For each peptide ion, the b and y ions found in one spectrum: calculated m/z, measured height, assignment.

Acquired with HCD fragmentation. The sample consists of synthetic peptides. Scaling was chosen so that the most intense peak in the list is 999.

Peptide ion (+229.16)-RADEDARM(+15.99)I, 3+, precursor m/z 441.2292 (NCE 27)
[132.102,20] "y1"
[193.639,30] "b1^2"
[229.158,30] "b2^2"
[279.137,40] "y2"
[286.671,999] "b3^2"
[351.193,120] "b4^2"
[408.706,879] "b5^2"
[444.225,60] "b6^2"
[506.276,260] "y4"
[522.275,40] "b7^2"
[621.302,80] "y5"
[750.345,180] "y6"

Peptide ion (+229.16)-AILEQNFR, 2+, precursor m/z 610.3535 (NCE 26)
[175.119,589] "y1"
[301.207,649] "b1"
[322.187,120] "y2"
[414.291,619] "b2"
[436.230,50] "y3"
[527.375,500] "b3"
[564.289,719] "y4"
[656.418,999] "b4"
[693.331,210] "y5"
[784.477,320] "b5"
[806.416,380] "y6"
[898.520,390] "b6"
[919.500,400] "y7"
[1045.588,230] "b7"

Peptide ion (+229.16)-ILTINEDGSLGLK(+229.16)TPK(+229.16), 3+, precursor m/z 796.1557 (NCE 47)
[343.254,999] "b1"
[376.276,350] "y1"
[456.338,539] "b2"
[466.321,30] "y4^2"
[473.328,819] "y2"
[522.863,20] "y5^2"
[551.373,40] "y6^2"
[557.386,470] "b3"
[574.376,120] "y3"
[607.915,10] "y7^2"
[670.470,110] "b4"
[679.942,30] "y9^2"
[784.513,90] "b5"
[913.556,30] "b6"
[931.634,20] "y4"
[1028.583,40] "b7"
[1085.604,20] "b8"
[1101.740,10] "y6"
[1172.636,20] "b9"
[1342.742,20] "b11"

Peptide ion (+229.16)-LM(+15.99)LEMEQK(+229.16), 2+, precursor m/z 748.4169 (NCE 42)
[343.254,999] "b1"
[376.276,699] "y1"
[490.290,160] "b2"
[504.334,579] "y2"
[603.374,50] "b3"
[633.377,330] "y3"
[732.416,70] "b4"
[764.417,350] "y4"
[863.457,20] "b5"
[893.460,190] "y5"
[992.499,30] "b6"
[1006.544,130] "y6"

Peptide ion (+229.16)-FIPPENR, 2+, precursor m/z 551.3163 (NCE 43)
[175.119,380] "y1"
[289.162,500] "y2"
[306.659,10] "y5^2"
[377.239,999] "b1"
[418.204,20] "y3"
[490.323,769] "b2"
[515.257,110] "y4"
[587.375,10] "b3"
[612.310,390] "y5"
[725.394,80] "y6"
[813.471,10] "b5"

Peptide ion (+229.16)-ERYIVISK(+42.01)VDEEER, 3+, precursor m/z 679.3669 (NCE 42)
[175.119,999] "y1"
[258.161,280] "b2^2"
[304.162,719] "y2"
[339.692,190] "b3^2"
[359.213,559] "b1"
[396.234,340] "b4^2"
[433.204,210] "y3"
[445.768,310] "b5^2"
[502.311,220] "b6^2"
[515.314,100] "b2"
[545.827,130] "b7^2"
[562.247,659] "y4"
[630.879,260] "b8^2"
[677.274,270] "y5"
[680.414,100] "b9^2"
[737.927,310] "b10^2"
[776.342,280] "y6"
[791.461,110] "b4"
[839.444,70] "y13^2"
[890.530,210] "b5"
[946.448,170] "y7"
[1003.614,100] "b6"
[1033.480,400] "y8"
[1090.646,110] "b7"
[1146.564,100] "y9"

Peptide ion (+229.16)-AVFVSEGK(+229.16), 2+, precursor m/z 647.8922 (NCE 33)
[301.207,549] "b1"
[376.276,200] "y1"
[400.276,450] "b2"
[433.297,380] "y2"
[547.344,320] "b3"
[562.340,140] "y3"
[646.413,210] "b4"
[649.372,999] "y4"
[733.445,70] "b5"
[748.440,200] "y5"
[862.487,40] "b6"
[895.509,120] "y6"
[994.577,90] "y7"

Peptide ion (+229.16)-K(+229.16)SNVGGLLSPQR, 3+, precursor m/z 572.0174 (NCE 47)
[175.119,809] "y1"
[294.218,70] "b1^2"
[303.178,60] "y2"
[337.734,120] "b2^2"
[394.755,480] "b3^2"
[400.230,300] "y3"
[444.289,140] "b4^2"
[472.800,430] "b5^2"
[487.262,110] "y4"
[501.311,999] "b6^2"
[557.853,270] "b7^2"
[587.428,50] "b1"
[600.346,110] "y5"
[674.460,20] "b2"
[770.452,80] "y7"
[788.503,110] "b3"
[827.473,180] "y8"
[887.571,30] "b4"
[926.542,50] "y9"
[944.593,30] "b5"
[1001.614,90] "b6"
[1114.698,30] "b7"
[1127.617,50] "y11"

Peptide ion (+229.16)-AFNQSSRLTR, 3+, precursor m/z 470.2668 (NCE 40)
[175.119,999] "y1"
[273.180,40] "y4^2"
[276.167,260] "y2"
[301.207,999] "b1"
[316.696,50] "y5^2"
[360.212,40] "y6^2"
[389.251,430] "y3"
[424.241,60] "y7^2"
[448.276,889] "b2"
[481.262,90] "y8^2"
[510.775,120] "b7^2"
[554.797,200] "y9^2"
[562.319,659] "b3"
[567.317,20] "b8^2"
[617.841,160] "b9^2"
[632.384,30] "y5"
[690.377,130] "b4"
[719.416,40] "y6"
[777.409,40] "b5"
[864.441,40] "b6"
[961.517,30] "y8"

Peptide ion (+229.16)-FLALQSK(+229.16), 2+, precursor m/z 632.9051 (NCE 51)
[376.276,100] "y1"
[377.239,999] "b1"
[463.308,160] "y2"
[490.323,569] "b2"
[561.360,350] "b3"
[591.366,50] "y3"
[674.444,40] "b4"
[704.450,20] "y4"
[775.488,20] "y5"

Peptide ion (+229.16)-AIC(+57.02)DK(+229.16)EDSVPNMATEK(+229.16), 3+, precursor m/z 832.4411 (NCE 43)
[301.207,609] "b1"
[376.276,569] "y1"
[414.291,260] "b2"
[505.318,280] "y2"
[523.807,40] "b5^2"
[574.322,150] "b3"
[588.328,90] "b6^2"
[606.366,370] "y3"
[645.842,999] "b7^2"
[677.403,270] "y4"
[689.349,779] "b4"
[738.892,90] "b9^2"
[808.444,140] "y5"
[844.440,80] "b11^2"
[922.487,70] "y6"
[1019.539,300] "y7"
[1046.607,20] "b5"
[1175.649,20] "b6"
[1205.640,30] "y9"
[1290.676,90] "b7"
[1320.667,20] "y10"
[1377.708,30] "b8"

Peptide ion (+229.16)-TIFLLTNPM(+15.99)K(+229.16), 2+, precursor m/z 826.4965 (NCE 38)
[331.218,784] "b1"
[376.276,493] "y1"
[444.302,784] "b2"
[591.370,974] "b3"
[620.364,354] "y3"
[704.454,999] "b4"
[734.407,114] "y4"
[817.539,670] "b5"
[835.455,139] "y5"
[918.586,329] "b6"
[948.539,89] "y6"
[1032.629,303] "b7"
[1061.623,38] "y7"
[1129.682,13] "b8"
[1208.691,51] "y8"
[1321.775,13] "y9"

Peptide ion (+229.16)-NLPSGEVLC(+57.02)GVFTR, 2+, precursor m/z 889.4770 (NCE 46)
[175.119,220] "y1"
[276.167,40] "y2"
[344.213,999] "b1"
[423.235,40] "y3"
[457.297,220] "b2"
[522.303,20] "y4"
[579.325,50] "y5"
[641.382,30] "b4"
[698.403,50] "b5"
[739.356,20] "y6"
[827.446,170] "b6"
[852.440,20] "y7"
[926.514,50] "b7"
[951.508,20] "y8"
[1137.572,10] "y10"
[1224.604,10] "y11"
[1321.657,30] "y12"